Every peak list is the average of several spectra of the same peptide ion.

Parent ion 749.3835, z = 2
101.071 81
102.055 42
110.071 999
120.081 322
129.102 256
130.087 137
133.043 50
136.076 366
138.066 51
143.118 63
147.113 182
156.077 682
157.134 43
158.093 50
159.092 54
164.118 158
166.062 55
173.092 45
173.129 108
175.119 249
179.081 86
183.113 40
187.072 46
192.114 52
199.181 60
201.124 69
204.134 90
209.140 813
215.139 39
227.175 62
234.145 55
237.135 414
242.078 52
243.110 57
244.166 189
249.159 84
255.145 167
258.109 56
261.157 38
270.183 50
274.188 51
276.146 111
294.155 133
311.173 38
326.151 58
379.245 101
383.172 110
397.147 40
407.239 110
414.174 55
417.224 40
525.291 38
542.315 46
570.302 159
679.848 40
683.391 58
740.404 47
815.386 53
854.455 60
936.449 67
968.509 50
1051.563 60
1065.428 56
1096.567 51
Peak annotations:
156.077 y1
255.145 y2
815.386 y7
237.135 b2
294.155 b3
407.239 b4
570.302 b5
683.391 b6
740.404 b7
854.455 b8
968.509 b9
1096.567 b10
138.066 y1-H2O
276.146 b3-H2O
209.140 a2
379.245 a4
542.315 a5
243.110 int NQ
270.183 int VGI
414.174 int GNNQ
101.071 imm. Q
110.071 imm. H
120.081 imm. F
136.076 imm. Y
Putative IDs:
  HVGIYIGNNQFVH: 99%
Modifications: none
Intensity explained: 62%
Protein match: Murein DD-endopeptidase MepS/Murein LD-carboxypeptidase (mepS, P0AFV4)
Position in protein: 145-157
Taxon: Escherichia coli

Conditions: The sample material stems from Escherichia coli. Fragmentation type: HCD.